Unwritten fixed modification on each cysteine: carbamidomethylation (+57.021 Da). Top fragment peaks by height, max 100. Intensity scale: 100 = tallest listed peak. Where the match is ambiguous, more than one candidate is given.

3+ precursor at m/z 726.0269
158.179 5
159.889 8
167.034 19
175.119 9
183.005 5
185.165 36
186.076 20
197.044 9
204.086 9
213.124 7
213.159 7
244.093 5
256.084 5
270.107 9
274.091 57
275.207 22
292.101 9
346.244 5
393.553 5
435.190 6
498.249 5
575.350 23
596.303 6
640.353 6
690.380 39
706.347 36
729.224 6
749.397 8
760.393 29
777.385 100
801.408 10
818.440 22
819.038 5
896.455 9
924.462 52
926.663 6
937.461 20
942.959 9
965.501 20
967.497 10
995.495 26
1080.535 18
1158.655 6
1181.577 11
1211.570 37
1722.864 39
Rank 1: RLYGSEAFATDFQDSAAAKK
Confidence in the match: secure
Could also be: none
Chemical formula: C96H146N26O32; Calculated mass: 2175.0596 Da; Mass error: -0.4 ppm; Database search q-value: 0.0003; Source protein: Alpha-1-antichymotrypsin (SERPINA3, P01011); Measured neutral mass: 2175.059 Da; Stretches of unproven order: R1-E6, S15-A17
Identified fragments:
mz,ion
244.093,internal-QD
275.207,y2
346.244,y3
498.249,b9(2+)
575.350,y6
690.380,y7
706.347,b6
749.397,a7
777.385,b7
801.408,y8-17
818.440,y8
896.455,a8
924.462,b8
965.501,y9
967.497,a9
995.495,b9
1080.535,y10
1181.577,y11
1211.570,b11

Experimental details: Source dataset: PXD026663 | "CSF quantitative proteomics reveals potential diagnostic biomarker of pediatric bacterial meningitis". Species of origin: Homo sapiens. Sample details: material: cerebrospinal fluid. The peptides come from proteins digested with trypsin. Data acquired on Q Exactive. Peaks come from MaxQuant's processed lists, in which most multiply charged fragments are given as 1+.